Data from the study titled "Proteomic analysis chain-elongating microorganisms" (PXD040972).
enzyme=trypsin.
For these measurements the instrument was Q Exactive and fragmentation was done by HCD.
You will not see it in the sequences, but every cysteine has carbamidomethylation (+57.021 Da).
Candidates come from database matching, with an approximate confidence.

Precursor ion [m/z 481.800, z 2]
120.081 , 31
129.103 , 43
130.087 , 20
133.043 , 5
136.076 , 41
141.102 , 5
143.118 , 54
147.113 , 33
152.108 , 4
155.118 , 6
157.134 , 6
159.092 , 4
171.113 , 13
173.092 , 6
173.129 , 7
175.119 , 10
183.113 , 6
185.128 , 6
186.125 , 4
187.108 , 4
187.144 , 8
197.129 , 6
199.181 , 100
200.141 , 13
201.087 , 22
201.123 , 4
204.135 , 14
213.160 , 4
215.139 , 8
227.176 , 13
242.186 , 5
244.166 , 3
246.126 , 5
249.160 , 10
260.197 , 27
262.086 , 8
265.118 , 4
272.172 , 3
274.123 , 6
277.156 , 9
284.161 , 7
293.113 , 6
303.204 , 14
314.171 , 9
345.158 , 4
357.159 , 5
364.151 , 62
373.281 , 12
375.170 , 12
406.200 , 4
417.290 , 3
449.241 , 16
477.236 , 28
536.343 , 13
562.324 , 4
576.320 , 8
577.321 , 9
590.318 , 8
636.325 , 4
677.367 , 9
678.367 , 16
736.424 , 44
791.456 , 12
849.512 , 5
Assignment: LIAEYILK
P(correct): 99%
Calculated mass: 961.5848 Da; Matched intensity: 53%; Cleavages seen: 6 of 7; Stretches of unproven order: A3-E4
Assigned peaks: 129.103 -> y1-H2O, 130.087 -> y1-NH3, 136.076 -> Imm-Y, 147.113 -> y1, 199.181 -> a2, 227.176 -> b2, 242.186 -> y2-H2O, 260.197 -> y2, 314.171 -> internal IAE, 364.151 -> internal AEY, 373.281 -> y3, 406.200 -> internal EYI, 477.236 -> internal IAEY, 536.343 -> y4, 562.324 -> a5, 590.318 -> b5, 736.424 -> y6, 849.512 -> y7